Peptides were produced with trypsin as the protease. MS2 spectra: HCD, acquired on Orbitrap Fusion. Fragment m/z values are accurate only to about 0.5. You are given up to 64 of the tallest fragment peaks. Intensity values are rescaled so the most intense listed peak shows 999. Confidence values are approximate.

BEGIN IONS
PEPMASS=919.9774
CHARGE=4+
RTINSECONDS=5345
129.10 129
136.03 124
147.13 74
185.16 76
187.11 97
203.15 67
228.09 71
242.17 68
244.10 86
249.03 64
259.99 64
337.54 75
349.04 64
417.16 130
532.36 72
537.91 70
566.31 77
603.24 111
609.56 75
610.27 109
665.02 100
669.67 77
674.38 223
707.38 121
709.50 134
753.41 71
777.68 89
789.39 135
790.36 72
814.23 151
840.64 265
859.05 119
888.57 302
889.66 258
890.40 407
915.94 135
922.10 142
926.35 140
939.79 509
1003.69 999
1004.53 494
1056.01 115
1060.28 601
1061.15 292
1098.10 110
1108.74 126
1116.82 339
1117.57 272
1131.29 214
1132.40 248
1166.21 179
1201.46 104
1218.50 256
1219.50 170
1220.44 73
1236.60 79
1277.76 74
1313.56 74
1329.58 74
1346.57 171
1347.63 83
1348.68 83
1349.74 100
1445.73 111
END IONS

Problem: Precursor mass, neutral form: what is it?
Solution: That works out to 3675.880 Da: (m/z − 1.00728) × 4.

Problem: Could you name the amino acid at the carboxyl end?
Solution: Lysine (K)

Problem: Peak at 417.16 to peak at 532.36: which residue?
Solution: The two peaks differ by 115.20; this matches aspartate (D), residue mass 115.03.

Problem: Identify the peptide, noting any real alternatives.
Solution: KGNTPLWLAANGGHFDVVQLLVQSGADVDAADNRK
Match confidence: 99%
Other candidates: -

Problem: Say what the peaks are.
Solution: y1 (147.13), y3 (417.16), y4 (532.36), y5 (603.24), y6 (674.38), y6^2+ (337.54), y7 (789.39), y8 (888.57), y10^2+ (537.91), y11 (1131.29), y11^2+ (566.31), y12 (1218.50), y13 (1346.57), y14 (1445.73), y25^2+ (1313.56), y26^2+ (1348.68), b14^2+ (709.50), b16^2+ (840.64), b17^2+ (890.40), b18^2+ (939.79), b19^2+ (1003.69), b20^2+ (1060.28), b20^3+ (707.38), b21^2+ (1116.82), b22^2+ (1166.21), y1-H2O (129.10), y12-NH3 (1201.46), y13-NH3 (1329.58), y7 isotope (790.36), y12 isotope (1219.50), y13 isotope (1347.63)

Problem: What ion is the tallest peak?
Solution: The signal at m/z 1003.69 corresponds to b19^2+, namely the first 19 residues (KGNTPLWLAANGGHFDVVQ), charge 2+.

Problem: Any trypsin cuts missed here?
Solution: Missed cleavage count: 2; located after K1 and R34.